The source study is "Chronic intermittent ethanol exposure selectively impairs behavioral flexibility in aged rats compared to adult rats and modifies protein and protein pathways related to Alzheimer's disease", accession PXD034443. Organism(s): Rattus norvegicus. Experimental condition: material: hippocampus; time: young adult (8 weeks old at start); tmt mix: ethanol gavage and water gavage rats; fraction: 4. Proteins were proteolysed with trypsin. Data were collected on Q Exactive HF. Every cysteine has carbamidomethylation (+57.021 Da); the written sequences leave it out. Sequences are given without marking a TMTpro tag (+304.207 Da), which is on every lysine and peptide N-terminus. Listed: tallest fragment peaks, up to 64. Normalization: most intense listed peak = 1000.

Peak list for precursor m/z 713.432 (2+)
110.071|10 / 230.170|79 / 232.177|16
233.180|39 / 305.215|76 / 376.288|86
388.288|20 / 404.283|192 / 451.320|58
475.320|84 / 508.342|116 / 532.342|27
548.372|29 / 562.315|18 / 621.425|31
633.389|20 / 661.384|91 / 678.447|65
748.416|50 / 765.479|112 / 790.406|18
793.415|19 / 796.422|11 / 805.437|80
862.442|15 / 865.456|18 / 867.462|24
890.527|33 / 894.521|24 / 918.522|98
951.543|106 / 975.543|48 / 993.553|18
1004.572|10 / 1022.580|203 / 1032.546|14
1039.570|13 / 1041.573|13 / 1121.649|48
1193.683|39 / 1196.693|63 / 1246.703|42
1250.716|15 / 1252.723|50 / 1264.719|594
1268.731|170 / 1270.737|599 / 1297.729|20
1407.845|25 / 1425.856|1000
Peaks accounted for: [(451.320, "y1 +K"), (508.342, "y2 +G"), (621.425, "y3 +L"), (678.447, "y4 +G"), (765.479, "y5 +S"), (894.521, "y6 +E"), (951.543, "y7 +G"), (1022.580, "y8 +A"), (404.283, "b1 +V"), (475.320, "b2 +A"), (532.342, "b3 +G"), (661.384, "b4 +E"), (748.416, "b5 +S"), (805.437, "b6 +G"), (918.522, "b7 +L"), (975.543, "b8 +G"), (1004.572, "y8-H2O"), (376.288, "a1"), (633.389, "a4"), (890.527, "a7"), (1425.856, "parent"), (305.215, "cleaved tag")]
Best match: VAGESGLGK (very strong, 99%)
Share of listed intensity explained: 56%
Bonds covered: 8 of 8
Order not fixed by the main ion series: none